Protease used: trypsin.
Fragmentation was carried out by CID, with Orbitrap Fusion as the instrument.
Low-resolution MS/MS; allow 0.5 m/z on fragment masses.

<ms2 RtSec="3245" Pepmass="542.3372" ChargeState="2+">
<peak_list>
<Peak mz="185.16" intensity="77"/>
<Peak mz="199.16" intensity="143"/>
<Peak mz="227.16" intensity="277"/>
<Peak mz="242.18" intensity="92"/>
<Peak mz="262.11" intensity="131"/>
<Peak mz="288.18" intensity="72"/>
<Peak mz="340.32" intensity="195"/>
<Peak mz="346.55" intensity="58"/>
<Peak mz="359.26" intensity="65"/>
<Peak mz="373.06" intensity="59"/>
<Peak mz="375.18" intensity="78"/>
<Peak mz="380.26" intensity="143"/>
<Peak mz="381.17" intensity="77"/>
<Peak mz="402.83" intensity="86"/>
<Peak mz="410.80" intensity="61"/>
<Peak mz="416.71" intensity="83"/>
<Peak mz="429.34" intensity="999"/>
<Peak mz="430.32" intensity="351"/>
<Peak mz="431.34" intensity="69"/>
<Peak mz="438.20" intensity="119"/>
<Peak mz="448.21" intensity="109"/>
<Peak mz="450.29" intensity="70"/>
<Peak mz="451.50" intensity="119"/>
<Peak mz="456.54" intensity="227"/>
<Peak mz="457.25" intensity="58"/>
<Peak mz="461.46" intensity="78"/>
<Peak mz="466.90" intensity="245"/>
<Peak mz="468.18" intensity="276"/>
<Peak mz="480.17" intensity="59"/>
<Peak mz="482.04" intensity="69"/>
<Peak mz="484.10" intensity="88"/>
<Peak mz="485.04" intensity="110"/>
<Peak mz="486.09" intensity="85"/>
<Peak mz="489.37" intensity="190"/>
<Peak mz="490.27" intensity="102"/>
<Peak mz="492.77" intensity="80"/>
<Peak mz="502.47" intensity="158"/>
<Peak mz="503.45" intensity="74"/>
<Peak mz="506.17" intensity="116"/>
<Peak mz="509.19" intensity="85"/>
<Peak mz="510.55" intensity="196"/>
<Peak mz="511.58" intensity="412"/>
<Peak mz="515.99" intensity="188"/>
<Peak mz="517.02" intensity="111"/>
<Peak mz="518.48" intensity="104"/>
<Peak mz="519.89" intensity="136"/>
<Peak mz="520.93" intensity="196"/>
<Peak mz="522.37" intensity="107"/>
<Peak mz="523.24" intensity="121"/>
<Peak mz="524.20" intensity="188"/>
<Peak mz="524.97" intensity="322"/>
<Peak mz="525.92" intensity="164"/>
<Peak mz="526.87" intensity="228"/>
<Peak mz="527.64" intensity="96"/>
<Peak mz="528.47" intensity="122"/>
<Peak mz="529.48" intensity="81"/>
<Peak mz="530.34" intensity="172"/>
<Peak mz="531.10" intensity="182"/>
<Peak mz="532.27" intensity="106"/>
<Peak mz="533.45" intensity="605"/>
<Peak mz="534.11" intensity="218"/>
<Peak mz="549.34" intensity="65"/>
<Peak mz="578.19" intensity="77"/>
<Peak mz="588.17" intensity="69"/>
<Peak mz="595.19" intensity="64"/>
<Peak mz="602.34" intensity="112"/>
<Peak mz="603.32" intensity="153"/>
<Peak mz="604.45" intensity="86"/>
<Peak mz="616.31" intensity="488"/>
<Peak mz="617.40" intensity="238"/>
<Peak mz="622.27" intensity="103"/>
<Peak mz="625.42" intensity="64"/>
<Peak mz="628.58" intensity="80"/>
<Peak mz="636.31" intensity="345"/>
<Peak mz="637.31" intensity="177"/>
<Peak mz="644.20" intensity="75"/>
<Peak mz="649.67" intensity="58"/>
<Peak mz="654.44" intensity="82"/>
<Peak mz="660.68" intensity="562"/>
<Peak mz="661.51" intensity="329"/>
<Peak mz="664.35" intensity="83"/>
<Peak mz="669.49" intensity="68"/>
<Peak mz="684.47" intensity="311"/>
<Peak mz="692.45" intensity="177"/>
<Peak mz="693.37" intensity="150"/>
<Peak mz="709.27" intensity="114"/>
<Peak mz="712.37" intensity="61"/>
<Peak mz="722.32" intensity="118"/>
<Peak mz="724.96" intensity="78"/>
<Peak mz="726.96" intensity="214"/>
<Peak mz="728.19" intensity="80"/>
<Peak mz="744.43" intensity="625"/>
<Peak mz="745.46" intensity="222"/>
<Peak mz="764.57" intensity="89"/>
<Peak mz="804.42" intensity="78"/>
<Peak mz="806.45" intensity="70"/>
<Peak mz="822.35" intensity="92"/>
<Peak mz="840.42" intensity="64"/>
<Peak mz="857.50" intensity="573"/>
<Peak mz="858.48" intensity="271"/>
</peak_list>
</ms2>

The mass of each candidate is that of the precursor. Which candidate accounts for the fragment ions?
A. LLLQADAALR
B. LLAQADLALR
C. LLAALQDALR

Best fit: A
b and y ions that find a matching peak: 14 for A, 7 for B and 9 for C.

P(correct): 99%
Assigned peaks:
429.34 y8++
744.43 y7
533.45 precursor-H2O++
857.50 y8
616.31 y6
430.32 y4
227.16 b2
858.48 y8 M+1
617.40 y6 M+1
745.46 y7 M+1
340.32 b3
199.16 a2
522.37 b5-NH3
654.44 b6
288.18 y2
450.29 b4-H2O
431.34 y4 M+1
359.26 y3
840.42 y8-NH3